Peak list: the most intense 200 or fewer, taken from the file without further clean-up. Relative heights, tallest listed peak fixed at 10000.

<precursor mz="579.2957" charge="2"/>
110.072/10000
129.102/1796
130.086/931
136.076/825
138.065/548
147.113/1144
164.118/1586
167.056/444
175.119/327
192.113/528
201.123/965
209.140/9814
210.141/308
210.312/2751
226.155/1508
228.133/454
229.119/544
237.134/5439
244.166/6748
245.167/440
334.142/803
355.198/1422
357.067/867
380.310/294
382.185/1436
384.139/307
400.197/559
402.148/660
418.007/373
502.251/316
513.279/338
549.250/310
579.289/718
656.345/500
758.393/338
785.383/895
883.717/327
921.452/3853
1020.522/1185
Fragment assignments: imm H 110.072, y(1)-H2O 129.102, y(1)-NH3 130.086, imm Y 136.076, y(1) 147.113, a(2) 209.140, a(2) isotope 210.141, y(2)-H2O 226.155, b(2) 237.134, y(2) 244.166, y(2) isotope 245.167, y(3)-H2O 355.198, b(3)-H2O 382.185, int(E(me)EE-H2O) 384.139, b(3) 400.197, int(E(me)EE) 402.148, y(4) 502.251, b(4) 513.279, b(5) 656.345, y(6) 758.393, b(6) 785.383, y(7) 921.452, y(8) 1020.522
Leading candidate: HVYLE(me)EEPK [90%]
Modified residues: methylation on E5; Elemental formula: C53H80N12O17; Theoretical neutral mass: 1156.5764 Da; Mass error: +0.4 ppm; Intensity explained: 81%; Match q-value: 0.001; Protein match: Cell shape-determining protein Mbl (mbl, P39751); Protein's organism: Bacillus subtilis; Observed mass: 1156.577 Da; Order taken from the database: none

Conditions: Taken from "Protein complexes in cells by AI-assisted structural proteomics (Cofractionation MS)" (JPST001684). Material from Bacillus subtilis subsp. subtilis str. 168 was analysed. Conditions of this sample: strain: 168. The peptides come from proteins digested with trypsin. Acquisition instrument: Q Exactive.